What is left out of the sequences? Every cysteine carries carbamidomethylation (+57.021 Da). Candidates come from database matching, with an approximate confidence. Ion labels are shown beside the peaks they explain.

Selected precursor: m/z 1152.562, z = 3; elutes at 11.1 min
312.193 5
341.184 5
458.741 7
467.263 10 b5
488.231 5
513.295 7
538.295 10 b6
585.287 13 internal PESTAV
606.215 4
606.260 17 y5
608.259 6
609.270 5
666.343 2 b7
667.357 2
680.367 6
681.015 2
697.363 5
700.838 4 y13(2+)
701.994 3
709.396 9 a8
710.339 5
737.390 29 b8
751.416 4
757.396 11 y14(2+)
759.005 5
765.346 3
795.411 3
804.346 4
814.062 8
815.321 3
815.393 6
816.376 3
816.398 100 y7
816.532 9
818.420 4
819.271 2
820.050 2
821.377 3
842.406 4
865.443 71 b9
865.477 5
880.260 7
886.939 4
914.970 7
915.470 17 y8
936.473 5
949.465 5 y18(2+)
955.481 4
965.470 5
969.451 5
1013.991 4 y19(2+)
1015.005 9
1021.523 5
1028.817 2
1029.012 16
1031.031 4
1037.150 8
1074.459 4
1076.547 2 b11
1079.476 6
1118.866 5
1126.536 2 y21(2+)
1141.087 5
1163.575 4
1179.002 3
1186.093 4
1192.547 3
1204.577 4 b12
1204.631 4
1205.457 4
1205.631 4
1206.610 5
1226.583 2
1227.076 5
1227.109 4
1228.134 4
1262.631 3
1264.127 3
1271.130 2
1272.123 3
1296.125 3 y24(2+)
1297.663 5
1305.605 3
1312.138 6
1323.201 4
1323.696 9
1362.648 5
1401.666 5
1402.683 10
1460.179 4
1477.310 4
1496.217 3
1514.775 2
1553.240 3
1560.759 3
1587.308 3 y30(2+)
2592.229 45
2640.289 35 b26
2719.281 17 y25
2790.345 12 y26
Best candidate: ANPAIAQAQPNQPQEAGQQLPESTAVPLPSSCR (prob. 90%)
Mods: only the fixed ones | Formula: C145H235N45O51S | Calculated mass: 3454.6899 Da | Explained intensity: 49% | Bonds covered: 15 of 32 | Source protein: SAYSvFN domain-containing protein 1 (Saysd1, Q8K190)

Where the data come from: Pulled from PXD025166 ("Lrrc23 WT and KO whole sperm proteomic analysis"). The analysed material came from Mus musculus. Cleavage enzyme: trypsin. MS instrument: timsTOF Pro.